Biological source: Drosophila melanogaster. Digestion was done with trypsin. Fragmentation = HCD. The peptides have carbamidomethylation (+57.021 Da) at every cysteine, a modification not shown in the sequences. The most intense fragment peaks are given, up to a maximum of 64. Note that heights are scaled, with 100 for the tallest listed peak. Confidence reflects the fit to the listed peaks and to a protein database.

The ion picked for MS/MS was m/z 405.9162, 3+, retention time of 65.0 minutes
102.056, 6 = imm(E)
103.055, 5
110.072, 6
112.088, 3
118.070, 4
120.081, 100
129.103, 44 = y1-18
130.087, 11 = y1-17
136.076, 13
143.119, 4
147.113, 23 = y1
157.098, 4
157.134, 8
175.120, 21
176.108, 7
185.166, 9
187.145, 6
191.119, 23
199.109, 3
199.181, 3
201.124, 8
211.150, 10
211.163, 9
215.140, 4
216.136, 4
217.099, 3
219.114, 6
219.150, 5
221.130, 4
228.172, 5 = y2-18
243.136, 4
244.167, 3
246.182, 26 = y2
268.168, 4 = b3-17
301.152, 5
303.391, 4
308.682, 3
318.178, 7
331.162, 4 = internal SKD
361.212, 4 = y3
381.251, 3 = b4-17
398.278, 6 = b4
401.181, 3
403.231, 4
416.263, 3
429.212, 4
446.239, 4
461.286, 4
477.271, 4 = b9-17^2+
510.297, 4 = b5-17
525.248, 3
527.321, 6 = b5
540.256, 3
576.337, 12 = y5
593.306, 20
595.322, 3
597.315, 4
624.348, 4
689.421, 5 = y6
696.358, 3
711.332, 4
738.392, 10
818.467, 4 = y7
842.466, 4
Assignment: KGVLEISKDVK 0.99
PTMs: none; Molecular formula: C54H98N14O17; Share of listed intensity explained: 31%; Bonds covered: 6 of 10; Precursor neutral mass: 1214.727 Da